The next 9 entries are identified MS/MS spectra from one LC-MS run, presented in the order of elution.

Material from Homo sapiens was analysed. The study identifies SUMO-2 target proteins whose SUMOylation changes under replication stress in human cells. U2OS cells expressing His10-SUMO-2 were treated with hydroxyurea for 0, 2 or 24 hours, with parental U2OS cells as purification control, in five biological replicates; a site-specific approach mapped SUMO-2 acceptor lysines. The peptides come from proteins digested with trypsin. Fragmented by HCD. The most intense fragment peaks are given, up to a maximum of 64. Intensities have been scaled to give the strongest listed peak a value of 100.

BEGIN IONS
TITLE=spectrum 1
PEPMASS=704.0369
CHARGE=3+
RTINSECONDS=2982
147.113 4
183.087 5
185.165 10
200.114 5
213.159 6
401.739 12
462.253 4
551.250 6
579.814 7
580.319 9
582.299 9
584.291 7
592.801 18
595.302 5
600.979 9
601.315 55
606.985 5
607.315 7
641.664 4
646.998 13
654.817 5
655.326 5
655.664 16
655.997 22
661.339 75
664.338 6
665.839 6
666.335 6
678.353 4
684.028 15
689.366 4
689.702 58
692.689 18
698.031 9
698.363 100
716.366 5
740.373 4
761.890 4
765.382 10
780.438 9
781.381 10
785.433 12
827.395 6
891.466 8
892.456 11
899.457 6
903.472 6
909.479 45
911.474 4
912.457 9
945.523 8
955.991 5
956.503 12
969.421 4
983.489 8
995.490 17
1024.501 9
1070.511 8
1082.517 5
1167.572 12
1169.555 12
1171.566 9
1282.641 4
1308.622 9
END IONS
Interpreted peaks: y1 = 147.11, b1 = 200.11, b6 2+ = 401.74, y4 = 580.32, b9-NH3 2+ = 592.80, b9 2+ = 601.32, y10 2+ = 654.82, b10 2+ = 665.84, b10 2+ M+1 = 666.34, prec-H2O 3+ = 698.03, prec-NH3 3+ = 698.36, b11 2+ = 716.37, y6 = 780.44, b6-NH3 = 785.43, y7-H2O = 891.47, y7-NH3 = 892.46, y14 2+ = 899.46, y7 = 909.48, y15 2+ = 955.99, y8 = 1024.50, y9 = 1171.57, y10 = 1308.62
Candidate: (carb)-RIGLYRHFDETVNRYK - very high
Modifications: carbamylation on the N-terminus | Calculated mass: 2109.0868 Da | Error: +1.0 ppm | Backbone bonds with an ion: 10 of 15 | Protein match: Dolichyl-diphosphooligosaccharide--protein glycosyltransferase subunit 1 (RPN1, P04843) | Protein positions: 489-504 | Residues the ladder does not order: G3-R6, N13-Y15

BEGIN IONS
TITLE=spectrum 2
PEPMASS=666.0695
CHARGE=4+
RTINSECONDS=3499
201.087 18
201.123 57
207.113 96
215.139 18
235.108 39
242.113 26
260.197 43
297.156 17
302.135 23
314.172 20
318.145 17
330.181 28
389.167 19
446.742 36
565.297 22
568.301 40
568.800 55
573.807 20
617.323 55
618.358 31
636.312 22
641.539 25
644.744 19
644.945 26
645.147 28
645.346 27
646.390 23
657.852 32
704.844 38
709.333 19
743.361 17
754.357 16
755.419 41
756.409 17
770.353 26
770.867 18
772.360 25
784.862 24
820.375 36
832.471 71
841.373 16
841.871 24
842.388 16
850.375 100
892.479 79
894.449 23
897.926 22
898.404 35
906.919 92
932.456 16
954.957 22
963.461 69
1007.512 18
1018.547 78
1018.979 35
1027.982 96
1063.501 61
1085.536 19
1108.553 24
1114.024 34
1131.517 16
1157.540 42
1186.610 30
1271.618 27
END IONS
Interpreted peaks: internal AE = 201.09, b2 = 201.12, internal SF-CO = 207.11, internal SF = 235.11, y2 = 260.20, internal TAE = 302.14, internal AEL = 314.17, b3-H2O = 330.18, internal STAE = 389.17, y7 2+ = 446.74, y5 = 618.36, y10 2+ = 636.31, y11 2+ = 704.84, y17 3+ = 709.33, y6 = 755.42, y13-H2O 2+ = 841.37, y13-NH3 2+ = 841.87, y13 2+ = 850.38, y7 = 892.48, y14-NH3 2+ = 898.40, y14 2+ = 906.92, y15 2+ = 963.46, y8 = 1007.51, y16-H2O 2+ = 1018.98, y16 2+ = 1027.98, y17 2+ = 1063.50, y9 = 1108.55, y18 2+ = 1114.02, y19 2+ = 1157.54, y10 = 1271.62
Candidate: LSFSTAELLC(cam)MHYTDHHSRDLK - very high
Modifications: carbamidomethylation on C10 | Calculated mass: 2660.2475 Da | Error: +0.5 ppm | Backbone bonds with an ion: 16 of 21 | Protein match: Zinc finger protein 462 (ZNF462, Q96JM2) | Protein positions: 1854-1875 | Residues the ladder does not order: L1-S2, C10-M11, S18-D20, L21-K22
Likely also present: VSQWWERLTK (2+, m/z 666.86): y5 = 646.39, y6 = 832.47, y7 = 1018.55, b9 = 1186.61

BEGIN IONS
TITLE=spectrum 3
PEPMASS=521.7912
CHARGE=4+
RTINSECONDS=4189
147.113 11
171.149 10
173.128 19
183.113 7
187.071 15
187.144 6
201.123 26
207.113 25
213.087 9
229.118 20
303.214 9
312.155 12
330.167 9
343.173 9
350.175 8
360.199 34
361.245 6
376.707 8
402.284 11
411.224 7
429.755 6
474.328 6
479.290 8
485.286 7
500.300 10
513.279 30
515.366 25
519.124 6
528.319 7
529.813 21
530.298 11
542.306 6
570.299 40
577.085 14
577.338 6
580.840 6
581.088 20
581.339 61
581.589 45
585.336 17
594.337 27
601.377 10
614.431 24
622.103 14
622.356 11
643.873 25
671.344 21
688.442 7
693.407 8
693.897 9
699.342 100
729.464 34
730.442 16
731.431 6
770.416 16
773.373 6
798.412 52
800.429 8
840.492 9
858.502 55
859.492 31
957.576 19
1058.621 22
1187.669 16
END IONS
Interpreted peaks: y1 = 147.11, internal TV-CO = 173.13, internal TV-H2O = 183.11, internal GE = 187.07, internal TV = 201.12, internal EV = 229.12, y2 = 303.21, internal VET-H2O = 312.16, internal VET = 330.17, b6 2+ = 350.18, y3 = 402.28, y7 2+ = 429.76, y8 2+ = 479.29, a4 = 485.29, b4 = 513.28, y4 = 515.37, y9 2+ = 529.81, a5 = 542.31, b5 = 570.30, y10-H2O 2+ = 585.34, y10 2+ = 594.34, y5 = 614.43, y11 2+ = 643.87, a6 = 671.34, y12 2+ = 693.41, b6 = 699.34, y6 = 729.46, a7 = 770.42, b7 = 798.41, y7-H2O = 840.49, y7 = 858.50, y8 = 957.58, y9 = 1058.62, y10 = 1187.67
Candidate: (ac)-RGEKGEVVETVEDVIVRK - high; or RGEK(ac)GEVVETVEDVIVRK - very low
The peaks do not settle the modification site.
Modifications: acetylation on the N-terminus | Calculated mass: 2083.1273 Da | Error: +4.0 ppm | Backbone bonds with an ion: 14 of 17 | Protein match: Bromodomain-containing protein 8 (BRD8, Q9H0E9) | Protein positions: 82-99 | Residues the ladder does not order: R1-K4

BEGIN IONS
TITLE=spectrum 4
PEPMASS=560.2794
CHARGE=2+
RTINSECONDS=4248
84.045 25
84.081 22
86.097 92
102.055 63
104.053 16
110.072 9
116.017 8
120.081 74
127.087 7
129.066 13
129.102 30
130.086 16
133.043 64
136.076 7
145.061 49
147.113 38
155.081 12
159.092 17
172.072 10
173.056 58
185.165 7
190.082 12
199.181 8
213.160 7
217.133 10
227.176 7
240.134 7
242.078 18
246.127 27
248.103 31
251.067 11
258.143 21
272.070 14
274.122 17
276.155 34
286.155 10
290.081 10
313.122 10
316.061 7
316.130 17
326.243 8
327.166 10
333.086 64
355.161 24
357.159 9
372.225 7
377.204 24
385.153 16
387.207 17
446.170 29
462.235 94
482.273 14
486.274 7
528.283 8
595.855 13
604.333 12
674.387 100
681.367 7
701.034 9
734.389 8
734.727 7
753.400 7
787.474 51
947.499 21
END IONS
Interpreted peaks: Imm-E-H2O = 84.05, Imm-K-NH3 = 84.08, Imm-L/I = 86.10, Imm-E = 102.06, y1-H2O = 129.10, y1-NH3 = 130.09, Imm-C(cam) = 133.04, a1 = 145.06, y1 = 147.11, Imm-W = 159.09, b1 = 173.06, internal IV-CO = 185.17, internal II-CO = 199.18, internal IV = 213.16, internal II = 227.18, internal C(cam)I-CO = 246.13, y2-H2O = 258.14, internal C(cam)I = 274.12, y2 = 276.16, internal VW = 286.16, internal WE = 316.13, internal IIV = 326.24, b2 = 333.09, internal C(cam)II = 387.21, b3 = 446.17, y3 = 462.24, internal C(cam)IIV = 486.27, internal IVWE = 528.28, y5 = 674.39, y6 = 787.47, y7 = 947.50
Candidate: (carb)-EC(cam)IIVWEK - very high
Modifications: carbamylation on the N-terminus and carbamidomethylation on C2 | Calculated mass: 1118.5430 Da | Error: +1.1 ppm | Backbone bonds with an ion: 6 of 7 | Protein match: E3 SUMO-protein ligase RanBP2 (RANBP2, P49792) | Protein positions: 2709-2716 | Residues the ladder does not order: I4-V5

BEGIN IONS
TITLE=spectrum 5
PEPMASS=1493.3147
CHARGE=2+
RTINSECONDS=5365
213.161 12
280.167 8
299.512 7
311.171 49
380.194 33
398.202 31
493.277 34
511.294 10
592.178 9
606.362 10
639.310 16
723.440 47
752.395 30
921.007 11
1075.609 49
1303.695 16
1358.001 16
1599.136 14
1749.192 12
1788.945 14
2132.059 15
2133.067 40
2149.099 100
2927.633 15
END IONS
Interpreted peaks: b2 = 213.16, internal PVN = 311.17, internal PVNS = 398.20, y5 = 639.31, b7 = 723.44, y6 = 752.40, y9 = 1075.61, y11 = 1303.70, y19-NH3 = 2132.06, y19-NH3 M+1 = 2133.07, y19 = 2149.10
Candidate: VLIPVNSIPTYNAALDNNPLLLNTYNK with an M+1 precursor - high
Modifications: none | Calculated mass: 2983.6019 Da | Backbone bonds with an ion: 7 of 26 | Protein match: Zinc fingers and homeoboxes protein 1 (ZHX1, Q9UKY1) | Protein positions: 279-305 | Residues the ladder does not order: V1-L2, I3-S7, P9-D16, P19-L21, N23-K27

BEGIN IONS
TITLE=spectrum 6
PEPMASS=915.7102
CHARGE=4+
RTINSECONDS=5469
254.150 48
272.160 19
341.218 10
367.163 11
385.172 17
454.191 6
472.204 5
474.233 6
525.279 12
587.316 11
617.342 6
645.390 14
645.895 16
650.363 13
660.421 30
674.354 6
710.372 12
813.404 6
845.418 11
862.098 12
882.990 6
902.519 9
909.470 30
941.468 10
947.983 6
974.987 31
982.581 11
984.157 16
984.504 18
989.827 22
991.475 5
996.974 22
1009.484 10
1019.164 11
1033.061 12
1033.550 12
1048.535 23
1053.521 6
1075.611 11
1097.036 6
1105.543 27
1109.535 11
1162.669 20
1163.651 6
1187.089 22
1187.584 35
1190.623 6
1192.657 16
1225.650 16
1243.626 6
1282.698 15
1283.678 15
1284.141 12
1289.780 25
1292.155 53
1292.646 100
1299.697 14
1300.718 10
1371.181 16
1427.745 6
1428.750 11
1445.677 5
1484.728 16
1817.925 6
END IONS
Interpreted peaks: b3-H2O = 254.15, b3 = 272.16, internal PEGT = 385.17, b6-H2O = 587.32, y11 2+ = 650.36, y5 = 660.42, b7-H2O = 674.35, y16 2+ = 909.47, y17 2+ = 974.99, y26 3+ = 989.83, y18 2+ = 1048.54, y9 = 1075.61, y19-NH3 2+ = 1097.04, y19 2+ = 1105.54, y10 = 1162.67, y20 2+ = 1187.09, y20 2+ M+1 = 1187.58, y21 2+ = 1243.63, y11-NH3 = 1282.70, y22 2+ = 1292.16, y22 2+ M+1 = 1292.65, y11 = 1299.70, y24 2+ = 1371.18, y16 = 1817.93
Candidate: GTLIGYSPEGTPLYNFMGDAFQHSSQSIPRFIK with an M+1 precursor - high
Modifications: none | Calculated mass: 3657.7926 Da | Backbone bonds with an ion: 14 of 32 | Protein match: Proton-coupled zinc antiporter SLC30A5 (SLC30A5, Q8TAD4) | Protein positions: 372-404 | Residues the ladder does not order: G1-L3, I4-S7, P8-E9, G10-T11, G18-Q22, S25-I28, P29-K33

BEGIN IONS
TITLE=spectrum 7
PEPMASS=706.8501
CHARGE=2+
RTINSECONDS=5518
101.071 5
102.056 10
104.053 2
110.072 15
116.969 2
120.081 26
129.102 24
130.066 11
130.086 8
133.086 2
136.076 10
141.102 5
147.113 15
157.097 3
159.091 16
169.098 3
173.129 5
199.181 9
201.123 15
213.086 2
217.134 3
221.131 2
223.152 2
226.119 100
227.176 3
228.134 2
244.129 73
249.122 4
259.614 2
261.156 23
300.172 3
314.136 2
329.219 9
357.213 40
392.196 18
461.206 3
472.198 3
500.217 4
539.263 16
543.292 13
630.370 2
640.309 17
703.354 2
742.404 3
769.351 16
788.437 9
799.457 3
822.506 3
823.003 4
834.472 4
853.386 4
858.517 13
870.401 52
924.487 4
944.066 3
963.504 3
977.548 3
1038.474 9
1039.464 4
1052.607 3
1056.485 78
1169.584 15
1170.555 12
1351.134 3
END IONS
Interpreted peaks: Imm-E = 102.06, Imm-M = 104.05, Imm-F = 120.08, y1-H2O = 129.10, y1-NH3 = 130.09, y1 = 147.11, Imm-W = 159.09, internal LL-CO = 199.18, internal TF-CO = 221.13, b2-H2O = 226.12, internal LL = 227.18, b2 = 244.13, internal TF = 249.12, y2 = 261.16, internal LW = 300.17, a3 = 329.22, b3 = 357.21, y3 = 392.20, y4 = 539.26, b4 = 543.29, y5 = 640.31, y6 = 769.35, y7-NH3 = 853.39, y7 = 870.40, y8-H2O = 1038.47, y8-NH3 = 1039.46, y8 = 1056.49
Candidate: (carb)-SLLWTETFMNK - very high
Modifications: carbamylation on the N-terminus | Calculated mass: 1411.6806 Da | Error: +3.6 ppm | Backbone bonds with an ion: 9 of 10 | Protein match: Integrin alpha-V (ITGAV, P06756) | Protein positions: 931-941 | Residues the ladder does not order: S1-L2

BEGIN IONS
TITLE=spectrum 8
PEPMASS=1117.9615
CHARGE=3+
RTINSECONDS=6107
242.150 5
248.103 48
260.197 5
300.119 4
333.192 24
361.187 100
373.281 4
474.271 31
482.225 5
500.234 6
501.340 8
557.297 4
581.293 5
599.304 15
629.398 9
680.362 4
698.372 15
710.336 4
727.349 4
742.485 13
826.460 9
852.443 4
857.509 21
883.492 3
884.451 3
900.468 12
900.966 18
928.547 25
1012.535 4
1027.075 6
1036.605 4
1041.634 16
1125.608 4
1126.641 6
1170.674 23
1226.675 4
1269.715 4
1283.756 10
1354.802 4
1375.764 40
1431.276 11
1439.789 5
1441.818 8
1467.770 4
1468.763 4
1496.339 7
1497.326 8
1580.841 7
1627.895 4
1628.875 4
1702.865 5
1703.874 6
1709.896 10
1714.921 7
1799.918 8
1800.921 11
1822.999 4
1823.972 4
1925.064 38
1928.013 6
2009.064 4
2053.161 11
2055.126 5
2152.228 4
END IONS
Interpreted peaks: internal IQ = 242.15, b2 = 248.10, y2 = 260.20, internal PDS = 300.12, a3 = 333.19, b3 = 361.19, y3 = 373.28, b4 = 474.27, internal PDSSI = 500.23, y4 = 501.34, internal PDSSIV = 599.30, y5 = 629.40, y6 = 742.49, y7 = 857.51, y8 = 928.55, y19 2+ = 1027.08, y9 = 1041.63, y10 = 1170.67, y24 2+ = 1269.72, y11 = 1283.76, y12 = 1354.80, y26 2+ = 1375.76, y27-NH3 2+ = 1431.28, y27 2+ = 1439.79, y13 = 1441.82, y28 2+ = 1496.34, y15 = 1627.90, y16 = 1714.92, y18 = 1925.06, y19 = 2053.16, y20 = 2152.23
Candidate: (carb)-GFIIQPDSSIVVKPISGESAIELADIQQILK - high
Modifications: carbamylation on the N-terminus | Calculated mass: 3350.8337 Da | Error: +8.6 ppm | Backbone bonds with an ion: 22 of 30 | Protein match: Ras-responsive element-binding protein 1 (RREB1, Q92766) | Protein positions: 445-475 | Residues the ladder does not order: G1-F2, P6-D7, S8-V11, P14-I15, G17-E18, L30-K31

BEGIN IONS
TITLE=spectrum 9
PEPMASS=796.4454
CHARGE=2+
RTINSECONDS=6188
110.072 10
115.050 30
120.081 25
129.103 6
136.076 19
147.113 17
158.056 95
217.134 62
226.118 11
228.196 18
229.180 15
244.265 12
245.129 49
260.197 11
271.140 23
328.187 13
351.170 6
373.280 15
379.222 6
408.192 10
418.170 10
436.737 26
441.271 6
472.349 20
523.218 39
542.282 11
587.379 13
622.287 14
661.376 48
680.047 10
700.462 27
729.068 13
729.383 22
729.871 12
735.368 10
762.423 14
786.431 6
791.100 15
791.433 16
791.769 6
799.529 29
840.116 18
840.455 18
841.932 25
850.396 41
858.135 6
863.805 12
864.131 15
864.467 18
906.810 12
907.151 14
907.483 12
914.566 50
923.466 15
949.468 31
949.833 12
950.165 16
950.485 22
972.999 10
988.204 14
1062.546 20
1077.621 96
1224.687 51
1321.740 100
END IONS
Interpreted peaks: Imm-F = 120.08, y1-H2O = 129.10, Imm-Y = 136.08, y1 = 147.11, b1 = 158.06, internal PF-CO = 217.13, internal PF = 245.13, y2 = 260.20, b2 = 271.14, internal DVL = 328.19, b3-NH3 = 351.17, y3 = 373.28, internal PFY = 408.19, internal LDVL = 441.27, y4 = 472.35, internal PFYD = 523.22, y5 = 587.38, internal PFYDV = 622.29, y11 2+ = 661.38, y6 = 700.46, internal PFYDVL = 735.37, y7 = 799.53, y9 = 1077.62, y10 = 1224.69, y11 = 1321.74
Candidate: (carb)-NLPFYDVLDVLIK - very high
Modifications: carbamylation on the N-terminus | Calculated mass: 1590.8657 Da | Error: +6.6 ppm | Backbone bonds with an ion: 11 of 12 | Protein match: E3 SUMO-protein ligase PIAS2 (PIAS2, O75928) | Protein positions: 150-162 | Residues the ladder does not order: Y5-D6